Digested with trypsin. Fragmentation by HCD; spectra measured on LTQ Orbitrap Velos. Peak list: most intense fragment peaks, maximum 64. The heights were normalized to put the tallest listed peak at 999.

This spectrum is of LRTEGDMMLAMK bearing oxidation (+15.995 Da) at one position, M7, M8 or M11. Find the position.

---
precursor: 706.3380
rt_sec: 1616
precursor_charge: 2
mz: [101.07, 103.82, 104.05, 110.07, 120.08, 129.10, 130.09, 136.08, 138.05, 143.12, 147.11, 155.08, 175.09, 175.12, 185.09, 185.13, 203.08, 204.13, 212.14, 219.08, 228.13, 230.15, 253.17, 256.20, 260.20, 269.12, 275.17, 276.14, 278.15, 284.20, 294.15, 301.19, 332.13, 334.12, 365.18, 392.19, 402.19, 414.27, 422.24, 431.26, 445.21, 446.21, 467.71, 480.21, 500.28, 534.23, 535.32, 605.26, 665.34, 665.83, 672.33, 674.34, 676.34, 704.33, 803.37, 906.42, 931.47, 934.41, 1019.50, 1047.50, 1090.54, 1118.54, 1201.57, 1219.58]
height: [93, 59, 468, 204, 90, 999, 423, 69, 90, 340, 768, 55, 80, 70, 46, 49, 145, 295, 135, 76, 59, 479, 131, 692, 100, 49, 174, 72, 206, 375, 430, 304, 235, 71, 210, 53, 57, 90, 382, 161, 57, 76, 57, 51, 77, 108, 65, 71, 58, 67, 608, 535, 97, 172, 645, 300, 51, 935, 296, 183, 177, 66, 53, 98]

Ion evidence (y2 at 294.15, y3 at 365.18 and b8 at 934.41) fits M11, not M8. Fits M11, not M7: y2 at 294.15, b7 at 803.37 and b8 at 934.41. LRTEGDMMLAM(ox)K, with M11 as the site.

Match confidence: 99%
Peak labels:
  147.11 y1
  294.15 y2
  365.18 y3
  500.28 b4
  672.33 b6
  803.37 b7
  402.19 b7++
  934.41 b8
  467.71 b8++
  1047.50 b9
  1118.54 b10
  129.10 y1-H2O
  130.09 y1-NH3
  230.15 y2-CH4SO
  276.14 y2-H2O
  301.19 y3-CH4SO
  414.27 y4-CH4SO
  253.17 b2-NH3
  1201.57 b11-CH4SO
  906.42 a8
  1019.50 a9
  1090.54 a10
  674.34 precursor-CH4SO++
  104.05 M immonium